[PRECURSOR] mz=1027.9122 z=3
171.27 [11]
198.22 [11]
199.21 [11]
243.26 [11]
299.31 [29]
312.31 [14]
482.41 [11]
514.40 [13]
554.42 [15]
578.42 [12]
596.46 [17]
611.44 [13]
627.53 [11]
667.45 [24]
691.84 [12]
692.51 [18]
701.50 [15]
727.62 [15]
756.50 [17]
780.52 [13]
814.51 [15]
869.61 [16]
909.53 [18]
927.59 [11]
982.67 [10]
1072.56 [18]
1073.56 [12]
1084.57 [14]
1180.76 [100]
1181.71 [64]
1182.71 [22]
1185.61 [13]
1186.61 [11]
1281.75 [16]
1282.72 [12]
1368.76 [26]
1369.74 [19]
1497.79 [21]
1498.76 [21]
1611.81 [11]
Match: IGQPSIALEYINTAIESTPTLIELFLVK(+8.01), very strong
PTMs: a heavy SILAC label on K28
Theoretical neutral mass: 3080.7141 Da
Mass error: +0.2 ppm
Protein: N-alpha-acetyltransferase 15, NatA auxiliary subunit (NAA15, Q9BXJ9)
Taxon: Homo sapiens
Fragment ions:
- b2, 171.27
- b3, 299.31
- y4, 514.40
- b6-H2O, 578.42
- b6, 596.46
- y5, 627.53
- b7, 667.45
- b14-H2O²⁺, 727.62
- y6, 756.50
- b8, 780.52
- y7, 869.61
- b9, 909.53
- y8, 982.67
- b10, 1072.56
- b10 M+1, 1073.56
- y10, 1180.76
- y10 M+1, 1181.71
- b11, 1185.61
- b11 M+1, 1186.61
- y11 or b12-H2O, 1281.75
- y12, 1368.76
- y12 M+1, 1369.74
- y13, 1497.79
- y13 M+1, 1498.76

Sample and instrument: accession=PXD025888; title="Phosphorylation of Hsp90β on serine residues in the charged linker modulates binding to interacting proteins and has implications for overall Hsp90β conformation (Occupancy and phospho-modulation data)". This one is from Homo sapiens. The instrument in this experiment was Orbitrap Fusion. Expect fragment mass errors of up to 0.5 m/z.